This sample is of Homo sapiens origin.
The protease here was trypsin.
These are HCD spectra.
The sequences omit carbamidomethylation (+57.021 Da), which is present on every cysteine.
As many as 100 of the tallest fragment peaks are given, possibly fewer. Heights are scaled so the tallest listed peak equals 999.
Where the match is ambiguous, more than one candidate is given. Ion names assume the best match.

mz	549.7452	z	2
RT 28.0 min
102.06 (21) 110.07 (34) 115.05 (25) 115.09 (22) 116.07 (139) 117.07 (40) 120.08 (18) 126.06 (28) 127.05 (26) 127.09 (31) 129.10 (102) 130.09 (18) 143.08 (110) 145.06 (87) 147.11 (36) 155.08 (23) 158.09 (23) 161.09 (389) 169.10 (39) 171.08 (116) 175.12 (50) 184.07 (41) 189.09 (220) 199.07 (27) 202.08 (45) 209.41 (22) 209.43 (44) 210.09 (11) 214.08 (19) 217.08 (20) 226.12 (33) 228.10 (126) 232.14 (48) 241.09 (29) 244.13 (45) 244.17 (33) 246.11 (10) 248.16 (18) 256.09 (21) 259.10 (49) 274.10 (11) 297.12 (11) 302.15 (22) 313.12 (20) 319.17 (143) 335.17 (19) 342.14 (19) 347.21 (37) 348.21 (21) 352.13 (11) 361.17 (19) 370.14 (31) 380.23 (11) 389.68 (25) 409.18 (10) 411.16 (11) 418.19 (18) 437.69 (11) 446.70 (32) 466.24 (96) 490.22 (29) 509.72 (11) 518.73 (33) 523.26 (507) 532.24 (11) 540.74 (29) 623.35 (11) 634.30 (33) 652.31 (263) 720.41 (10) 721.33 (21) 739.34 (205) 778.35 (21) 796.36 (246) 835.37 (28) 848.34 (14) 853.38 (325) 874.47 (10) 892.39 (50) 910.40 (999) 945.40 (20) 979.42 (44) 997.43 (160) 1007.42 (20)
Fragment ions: 115.05 int GG, 117.07 int SG-CO, 120.08 imm. F, 127.05 int SG-H2O, 145.06 int SG, 158.09 y(1)-NH3, 161.09 a(2), 171.08 b(2)-H2O, 175.12 y(1), 184.07 int SGG-H2O, 189.09 b(2), 199.07 int SQ(deam)-H2O, 202.08 int SGG, 217.08 int SQ(deam), 228.10 b(3)-H2O, 232.14 y(2), 246.11 b(3), 256.09 int GSQ(deam)-H2O, 259.10 int SGGG, 274.10 int GSQ(deam), 302.15 y(3)-NH3, 319.17 y(3), 342.14 b(5)-H2O, 361.17 y(7)-H2O++, 389.68 y(8)-H2O++, 418.19 y(9)-H2O++, 446.70 y(10)-H2O++, 466.24 y(4), 490.22 y(11)-H2O++, 523.26 y(5), 540.74 prec-H2O++, 634.30 y(6)-H2O, 652.31 y(6), 721.33 y(7)-H2O, 739.34 y(7), 778.35 y(8)-H2O, 796.36 y(8), 835.37 y(9)-H2O, 853.38 y(9), 892.39 y(10)-H2O, 910.40 y(10), 979.42 y(11)-H2O, 997.43 y(11)
Possible identities:
#1 TSGGGSQ(deam)GFSGR, probability 99%
PTMs: deamidation on Q7
Chemical formula: C43H67N15O19
Precursor mass error: +1.9 ppm
Cleavages seen: 11 of 11
Protein's organism: Homo sapiens
Observed mass: 1097.476 Da
Residues whose order the peaks leave open: none